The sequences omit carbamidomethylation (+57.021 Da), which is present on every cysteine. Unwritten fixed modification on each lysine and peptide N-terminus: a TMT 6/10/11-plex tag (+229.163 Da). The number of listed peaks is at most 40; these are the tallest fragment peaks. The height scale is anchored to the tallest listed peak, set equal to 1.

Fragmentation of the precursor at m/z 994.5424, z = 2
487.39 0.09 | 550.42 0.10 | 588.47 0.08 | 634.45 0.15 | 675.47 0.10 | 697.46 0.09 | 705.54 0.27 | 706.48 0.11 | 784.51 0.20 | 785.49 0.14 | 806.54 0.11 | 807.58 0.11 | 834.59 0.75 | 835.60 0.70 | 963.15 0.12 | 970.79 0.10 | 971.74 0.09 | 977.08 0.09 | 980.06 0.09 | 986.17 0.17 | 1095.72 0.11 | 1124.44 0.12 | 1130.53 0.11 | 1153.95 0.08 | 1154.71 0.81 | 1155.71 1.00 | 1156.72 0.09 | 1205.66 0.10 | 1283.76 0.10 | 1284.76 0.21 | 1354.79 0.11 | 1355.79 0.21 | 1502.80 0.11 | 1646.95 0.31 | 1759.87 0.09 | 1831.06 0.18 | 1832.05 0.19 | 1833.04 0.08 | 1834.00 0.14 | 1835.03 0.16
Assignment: IGSFAEPSSVSFSSK
Chance of being right: 0.99
Alternative assignments: none
Elemental formula: C84[13C]8H144N18[15N]2O28; Calculated monoisotopic mass: 1987.0668 Da; Precursor error: +1.7 ppm; Matched intensity: 37%; Organism: Homo sapiens; Neutral mass: 1987.070 Da
Assignments: b3 = 487.39 | y3 = 550.42 | b4 = 634.45 | y4 = 697.46 | b5 = 705.54 | b5 iso1 = 706.48 | y5 = 784.51 | a6 = 806.54 | b6 = 834.59 | y7 = 970.79 | y9 = 1154.71 | y10 = 1283.76 | y11 = 1354.79

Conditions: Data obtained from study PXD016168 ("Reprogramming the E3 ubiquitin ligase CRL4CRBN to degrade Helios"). Derived from Homo sapiens. Sample conditions: run type: fraction series; strain: Jurkat; material: cells; health: T-cell acute lymphoblastic leukemia cell line; time: 4 hours; tmt channels: vehicle (DMSO) x3, ALV1 1 µM, ALV2 1 µM; fraction: 16. Digestion protease: trypsin. The mass spectrometer used was Orbitrap Fusion Lumos, with CID as the fragmentation method. MS2 resolution: low (0.5 m/z tolerance).